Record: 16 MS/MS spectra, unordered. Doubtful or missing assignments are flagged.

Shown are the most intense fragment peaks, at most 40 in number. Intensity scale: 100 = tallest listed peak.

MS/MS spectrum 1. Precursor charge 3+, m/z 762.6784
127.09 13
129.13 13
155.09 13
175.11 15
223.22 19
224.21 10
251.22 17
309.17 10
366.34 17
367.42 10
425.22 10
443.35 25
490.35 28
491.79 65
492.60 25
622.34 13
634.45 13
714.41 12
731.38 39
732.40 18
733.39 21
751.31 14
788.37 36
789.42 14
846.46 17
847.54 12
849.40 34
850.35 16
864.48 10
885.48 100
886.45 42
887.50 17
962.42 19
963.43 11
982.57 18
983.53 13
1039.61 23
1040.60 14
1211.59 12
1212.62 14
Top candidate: HISSS[Phospho]QELLGDGPPGPGSPMSR
Reliability: 40%
Close rivals: HIS[Phospho]SSQELLGDGPPGPGSPMSR - 35%; HISS[Phospho]SQELLGDGPPGPGSPMSR - 25%
Positional isomers that this scan does not fully resolve.
Fragment assignments, taking the likeliest candidate: 175.11 [y1], 490.35 [y4], 634.45 [y6], 731.38 [y7], 366.34 [y7^2], 788.37 [y8], 885.48 [y9], 443.35 [y9^2], 982.57 [y10], 491.79 [y10^2], 1039.61 [y11], 1211.59 [y13], 251.22 [b2], 849.40 [b7], 962.42 [b8], 714.41 [y7-NH3], 622.34 [b6-H3PO4], 751.31 [b7-H3PO4], 864.48 [b8-H3PO4], 846.46 [b17-H2O^2], 223.22 [a2], 425.22 [b4 or b7^2], 732.40 [y7+i], 789.42 [y8+i], 850.35 [b7+i], 886.45 [y9+i], 963.43 [b8+i], 983.53 [y10+i], 1040.60 [y11+i]

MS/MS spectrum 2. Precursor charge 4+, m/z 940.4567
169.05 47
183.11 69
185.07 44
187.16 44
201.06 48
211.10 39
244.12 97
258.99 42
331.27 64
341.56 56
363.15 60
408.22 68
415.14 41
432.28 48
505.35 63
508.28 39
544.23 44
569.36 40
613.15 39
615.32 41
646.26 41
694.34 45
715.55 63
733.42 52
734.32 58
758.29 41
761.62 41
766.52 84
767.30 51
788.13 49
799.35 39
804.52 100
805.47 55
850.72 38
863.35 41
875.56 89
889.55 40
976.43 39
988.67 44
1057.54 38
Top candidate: not identified

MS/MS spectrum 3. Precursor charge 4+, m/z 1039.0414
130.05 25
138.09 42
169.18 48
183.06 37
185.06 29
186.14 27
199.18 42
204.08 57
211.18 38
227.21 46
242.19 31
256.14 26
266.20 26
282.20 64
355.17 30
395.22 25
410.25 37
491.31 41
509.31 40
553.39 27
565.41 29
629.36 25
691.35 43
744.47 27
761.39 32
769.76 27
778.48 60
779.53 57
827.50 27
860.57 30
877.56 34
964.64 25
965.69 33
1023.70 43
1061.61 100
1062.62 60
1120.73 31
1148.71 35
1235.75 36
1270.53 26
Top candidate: not identified

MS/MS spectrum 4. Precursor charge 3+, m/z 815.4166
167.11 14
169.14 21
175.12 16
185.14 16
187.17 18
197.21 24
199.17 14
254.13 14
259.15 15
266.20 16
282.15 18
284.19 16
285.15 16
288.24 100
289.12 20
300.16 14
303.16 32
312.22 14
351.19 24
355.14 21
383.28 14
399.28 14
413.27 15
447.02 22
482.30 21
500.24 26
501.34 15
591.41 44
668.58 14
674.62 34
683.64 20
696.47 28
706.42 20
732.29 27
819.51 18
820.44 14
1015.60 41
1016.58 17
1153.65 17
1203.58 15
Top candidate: TPTISPVITAPPSS[Phospho]PVLDTSDIR
Reliability: 80%
Close rivals: TPTISPVITAPPS[Phospho]SPVLDTSDIR - 15%
Positional isomers that this scan does not fully resolve.
Fragment assignments, taking the likeliest candidate: 175.12 [y1], 288.24 [y2], 591.41 [y5], 706.42 [y6], 819.51 [y7], 1015.60 [y9], 732.29 [y13^2], 199.17 [b2], 300.16 [b3], 413.27 [b4], 500.24 [b5], 696.47 [b7], 282.15 [b3-H2O], 482.30 [b5-H2O], 683.64 [y13-H3PO4^2 or y12^2]

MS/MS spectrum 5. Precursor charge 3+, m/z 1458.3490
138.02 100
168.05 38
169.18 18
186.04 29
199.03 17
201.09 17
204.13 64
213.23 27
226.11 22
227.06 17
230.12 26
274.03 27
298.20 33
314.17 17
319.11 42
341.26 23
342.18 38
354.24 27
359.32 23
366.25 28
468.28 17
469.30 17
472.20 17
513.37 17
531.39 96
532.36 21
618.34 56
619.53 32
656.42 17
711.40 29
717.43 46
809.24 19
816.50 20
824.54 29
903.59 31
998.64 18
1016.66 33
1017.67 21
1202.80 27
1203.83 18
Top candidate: no peptide assigned

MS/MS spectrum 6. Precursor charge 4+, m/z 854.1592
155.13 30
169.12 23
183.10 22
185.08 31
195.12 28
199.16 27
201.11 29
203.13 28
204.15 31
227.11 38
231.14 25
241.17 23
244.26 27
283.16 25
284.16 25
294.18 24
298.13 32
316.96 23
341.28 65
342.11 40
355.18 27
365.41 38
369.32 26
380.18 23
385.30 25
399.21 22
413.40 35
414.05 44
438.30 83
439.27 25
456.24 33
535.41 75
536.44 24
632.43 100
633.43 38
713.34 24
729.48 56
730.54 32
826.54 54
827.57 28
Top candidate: none found

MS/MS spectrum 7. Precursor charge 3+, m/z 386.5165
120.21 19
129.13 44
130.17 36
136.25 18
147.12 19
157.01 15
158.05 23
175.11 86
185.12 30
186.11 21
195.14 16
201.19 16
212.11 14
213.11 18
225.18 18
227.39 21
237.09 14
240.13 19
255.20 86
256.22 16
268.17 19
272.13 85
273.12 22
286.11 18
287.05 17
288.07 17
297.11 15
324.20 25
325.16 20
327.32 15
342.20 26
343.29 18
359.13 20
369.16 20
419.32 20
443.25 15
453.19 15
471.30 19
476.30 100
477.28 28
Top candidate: KGSS[Phospho]ELGFPR
Reliability: 85%
Close rivals: KGS[Phospho]SELGFPR - 10%
Positional isomers that this scan does not fully resolve.
Elemental formula: C47H77N14O18P | Precursor mass error: -0.1 ppm | Intensity explained: 37% | Order not shown by the fragments: K1-L6
Fragment assignments, taking the likeliest candidate: 175.11 [y1], 272.13 [y2], 419.32 [y3], 476.30 [y4], 342.20 [b4-H3PO4], 158.05 [y1-NH3 or a2], 443.25 [y7^2 or b9-H3PO4^2], 120.21 [imm(F)], 477.28 [y4+i]

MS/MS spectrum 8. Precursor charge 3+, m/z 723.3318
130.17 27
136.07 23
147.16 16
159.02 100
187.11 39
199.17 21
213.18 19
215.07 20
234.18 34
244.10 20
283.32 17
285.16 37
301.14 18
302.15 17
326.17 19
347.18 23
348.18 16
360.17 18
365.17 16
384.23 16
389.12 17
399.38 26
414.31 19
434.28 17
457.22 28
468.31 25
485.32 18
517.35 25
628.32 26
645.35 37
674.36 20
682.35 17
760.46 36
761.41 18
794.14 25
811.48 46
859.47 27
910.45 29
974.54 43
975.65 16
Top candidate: DDLS[Phospho]PTAEVWDVDQGLISK
Reliability: 85%
Close rivals: DDLSPT[Phospho]AEVWDVDQGLISK - 15%
Positional isomers that this scan does not fully resolve.
Elemental formula: C91H143N22O37P | Precursor mass error: +0.6 ppm | Intensity explained: 50% | Order not shown by the fragments: D1-W10, G15-L16
Fragment assignments, taking the likeliest candidate: 147.16 [y1], 234.18 [y2], 347.18 [y3], 517.35 [y5], 645.35 [y6], 760.46 [y7], 859.47 [y8], 974.54 [y9], 130.17 [y1-NH3], 326.17 [b3-H2O], 682.35 [b7-H3PO4], 811.48 [b8-H3PO4], 910.45 [b9-H3PO4], 159.02 [imm(W)], 761.41 [y7+i], 975.65 [y9+i]

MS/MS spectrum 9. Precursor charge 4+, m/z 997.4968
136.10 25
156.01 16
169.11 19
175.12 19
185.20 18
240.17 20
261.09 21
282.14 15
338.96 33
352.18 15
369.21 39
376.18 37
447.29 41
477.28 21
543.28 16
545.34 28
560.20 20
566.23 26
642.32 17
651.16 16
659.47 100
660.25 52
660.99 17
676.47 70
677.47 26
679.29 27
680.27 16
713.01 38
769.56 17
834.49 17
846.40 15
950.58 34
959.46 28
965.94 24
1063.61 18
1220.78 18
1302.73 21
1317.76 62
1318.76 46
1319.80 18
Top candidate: no confident match

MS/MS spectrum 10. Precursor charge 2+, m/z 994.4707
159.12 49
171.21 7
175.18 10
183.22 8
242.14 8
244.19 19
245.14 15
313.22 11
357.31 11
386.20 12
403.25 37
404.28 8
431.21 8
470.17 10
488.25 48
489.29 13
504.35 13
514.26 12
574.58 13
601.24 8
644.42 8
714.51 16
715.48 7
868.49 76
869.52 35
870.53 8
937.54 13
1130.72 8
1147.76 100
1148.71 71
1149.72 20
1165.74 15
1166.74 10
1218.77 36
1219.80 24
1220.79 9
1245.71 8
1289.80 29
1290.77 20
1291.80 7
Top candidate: DEWGLAAPIS[Phospho]PGPLTPMR
Reliability: 99%
Elemental formula: C86H135N22O28PS | Precursor mass error: -0.3 ppm | Intensity explained: 71% | Order not shown by the fragments: D1-E2, P8-S10, P11-G12, P13-L14, T15-M17
Fragment assignments: 175.18 [y1], 504.35 [y4], 714.51 [y6], 868.49 [y8], 1245.71 [y11], 245.14 [b2], 431.21 [b3], 488.25 [b4], 601.24 [b5], 386.20 [y3-NH3], 937.54 [y9-H3PO4], 1130.72 [y10-H2O], 1147.76 [y11-H3PO4], 1218.77 [y12-H3PO4], 1289.80 [y13-H3PO4], 470.17 [b4-H2O], 644.42 [a6], 403.25 [y3 or a3], 159.12 [imm(W)], 489.29 [b4+i], 869.52 [y8+i], 1219.80 [y12-H3PO4+i], 1290.77 [y13-H3PO4+i]

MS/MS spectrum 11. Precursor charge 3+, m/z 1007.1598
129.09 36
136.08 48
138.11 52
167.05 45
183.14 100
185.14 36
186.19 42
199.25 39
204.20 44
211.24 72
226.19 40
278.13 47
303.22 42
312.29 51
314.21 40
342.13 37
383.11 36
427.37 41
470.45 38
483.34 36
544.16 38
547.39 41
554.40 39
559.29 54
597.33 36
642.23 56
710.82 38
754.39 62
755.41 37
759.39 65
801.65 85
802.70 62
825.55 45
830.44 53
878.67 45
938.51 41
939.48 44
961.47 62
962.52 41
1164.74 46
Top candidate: unknown

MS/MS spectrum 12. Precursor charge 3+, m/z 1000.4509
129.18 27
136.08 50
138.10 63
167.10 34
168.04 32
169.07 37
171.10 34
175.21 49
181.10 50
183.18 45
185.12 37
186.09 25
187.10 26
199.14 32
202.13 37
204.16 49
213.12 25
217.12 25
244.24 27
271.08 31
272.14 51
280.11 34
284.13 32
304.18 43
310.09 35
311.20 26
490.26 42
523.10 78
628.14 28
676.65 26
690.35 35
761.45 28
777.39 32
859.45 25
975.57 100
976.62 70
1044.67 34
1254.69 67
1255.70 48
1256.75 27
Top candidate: none found

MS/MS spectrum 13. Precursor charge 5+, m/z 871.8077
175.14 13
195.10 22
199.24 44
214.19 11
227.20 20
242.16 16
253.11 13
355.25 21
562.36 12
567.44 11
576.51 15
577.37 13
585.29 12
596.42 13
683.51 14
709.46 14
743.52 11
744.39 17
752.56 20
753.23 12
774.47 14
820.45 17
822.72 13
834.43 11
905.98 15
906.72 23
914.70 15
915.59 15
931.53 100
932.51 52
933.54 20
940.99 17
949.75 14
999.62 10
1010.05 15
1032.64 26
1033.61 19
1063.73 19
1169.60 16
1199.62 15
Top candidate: not identified

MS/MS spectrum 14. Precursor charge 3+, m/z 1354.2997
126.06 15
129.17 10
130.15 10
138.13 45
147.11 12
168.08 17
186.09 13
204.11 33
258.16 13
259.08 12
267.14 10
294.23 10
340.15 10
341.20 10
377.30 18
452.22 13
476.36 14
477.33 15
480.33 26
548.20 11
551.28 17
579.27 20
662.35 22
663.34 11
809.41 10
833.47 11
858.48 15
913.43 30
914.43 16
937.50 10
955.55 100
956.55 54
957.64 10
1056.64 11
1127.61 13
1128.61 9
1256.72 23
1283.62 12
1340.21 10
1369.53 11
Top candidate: none found

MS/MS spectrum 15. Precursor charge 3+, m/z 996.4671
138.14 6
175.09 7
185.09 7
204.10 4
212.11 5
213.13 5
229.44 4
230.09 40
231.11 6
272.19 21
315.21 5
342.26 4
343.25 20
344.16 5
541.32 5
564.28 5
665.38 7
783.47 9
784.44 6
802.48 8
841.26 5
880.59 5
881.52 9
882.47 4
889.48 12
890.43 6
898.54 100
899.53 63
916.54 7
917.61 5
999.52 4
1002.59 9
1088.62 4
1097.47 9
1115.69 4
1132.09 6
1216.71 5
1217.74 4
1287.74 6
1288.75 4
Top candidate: DNIIATS[Phospho]PVDSNHQQATLLSHTSSSQR
Reliability: 65%
Close rivals: DNIIATSPVDS[Phospho]NHQQATLLSHTSSSQR - 20%; DNIIAT[Phospho]SPVDSNHQQATLLSHTSSSQR - 10%
Positional isomers that this scan does not fully resolve.
Fragment assignments, taking the likeliest candidate: 175.09 [y1], 564.28 [y5], 665.38 [y6], 802.48 [y7], 889.48 [y8], 1002.59 [y9], 1115.69 [y10], 1216.71 [y11], 1287.74 [y12], 841.26 [y15^2], 1097.47 [y20^2], 230.09 [b2], 343.25 [b3], 212.11 [b2-H2O], 213.13 [b2-NH3], 315.21 [a3], 890.43 [y8+i], 1288.75 [y12+i]

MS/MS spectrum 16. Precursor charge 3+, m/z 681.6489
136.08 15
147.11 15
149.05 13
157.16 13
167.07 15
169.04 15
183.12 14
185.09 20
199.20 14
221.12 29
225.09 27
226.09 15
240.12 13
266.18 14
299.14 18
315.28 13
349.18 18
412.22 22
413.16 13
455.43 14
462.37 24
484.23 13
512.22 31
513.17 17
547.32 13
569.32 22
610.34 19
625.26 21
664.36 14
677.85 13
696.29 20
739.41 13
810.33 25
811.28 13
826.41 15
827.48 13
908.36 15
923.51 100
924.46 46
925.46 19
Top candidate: S[Phospho]PTDEIANLVPSVQYSDK
Reliability: 80%
Close rivals: SPT[Phospho]DEIANLVPSVQYSDK - 20%
Positional isomers that this scan does not fully resolve.
Fragment assignments, taking the likeliest candidate: 147.11 [y1], 349.18 [y3], 512.22 [y4], 739.41 [y6], 826.41 [y7], 923.51 [y8], 908.36 [b8], 167.07 [b2-H3PO4], 696.29 [b7-H3PO4], 810.33 [b8-H3PO4], 462.37 [b9-H3PO4^2 or y8^2], 625.26 [b6-H3PO4 or y11^2], 136.08 [imm(Y)], 811.28 [b8-H3PO4+i], 924.46 [y8+i]

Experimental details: The sample originates from Mus musculus. These spectra were measured on Orbitrap Fusion Lumos. Expect fragment mass errors of up to 0.5 m/z.